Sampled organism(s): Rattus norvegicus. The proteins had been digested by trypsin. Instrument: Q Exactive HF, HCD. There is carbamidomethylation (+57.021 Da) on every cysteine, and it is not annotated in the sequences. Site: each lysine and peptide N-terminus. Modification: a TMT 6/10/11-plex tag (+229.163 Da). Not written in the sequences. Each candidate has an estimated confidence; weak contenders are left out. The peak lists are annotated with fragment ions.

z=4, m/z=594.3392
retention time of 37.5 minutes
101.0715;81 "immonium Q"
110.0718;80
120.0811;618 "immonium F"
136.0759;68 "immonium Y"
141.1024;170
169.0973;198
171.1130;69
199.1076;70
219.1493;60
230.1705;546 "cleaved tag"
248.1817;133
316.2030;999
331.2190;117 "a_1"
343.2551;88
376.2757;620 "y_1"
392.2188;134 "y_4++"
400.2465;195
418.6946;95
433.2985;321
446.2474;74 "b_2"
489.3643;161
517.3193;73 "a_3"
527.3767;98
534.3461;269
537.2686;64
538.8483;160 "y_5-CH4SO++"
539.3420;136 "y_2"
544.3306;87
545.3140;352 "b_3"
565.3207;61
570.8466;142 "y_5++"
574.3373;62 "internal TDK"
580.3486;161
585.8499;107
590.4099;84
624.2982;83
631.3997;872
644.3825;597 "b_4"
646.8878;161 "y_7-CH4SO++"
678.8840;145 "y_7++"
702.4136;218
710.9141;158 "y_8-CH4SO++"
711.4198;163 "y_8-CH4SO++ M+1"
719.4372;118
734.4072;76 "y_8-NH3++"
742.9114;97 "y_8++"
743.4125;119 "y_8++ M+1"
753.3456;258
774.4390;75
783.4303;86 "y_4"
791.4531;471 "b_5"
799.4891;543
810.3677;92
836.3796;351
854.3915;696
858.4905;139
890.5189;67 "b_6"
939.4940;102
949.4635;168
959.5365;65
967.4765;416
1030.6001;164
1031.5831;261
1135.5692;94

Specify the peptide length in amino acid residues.
Peptide length = 14 residues.

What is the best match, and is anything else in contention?
ESVVFVQTDKPM(ox)YK
Estimated probability: 0.90
Close rivals: ESVVFVQTDKP(ox)MYK (confidence 0.10)
Localization is not certain.

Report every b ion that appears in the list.
b2, b3, b4, b5 and b6.

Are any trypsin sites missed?
Zero missed sites.

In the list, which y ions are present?
y1, y2, y4, y5, y7 and y8.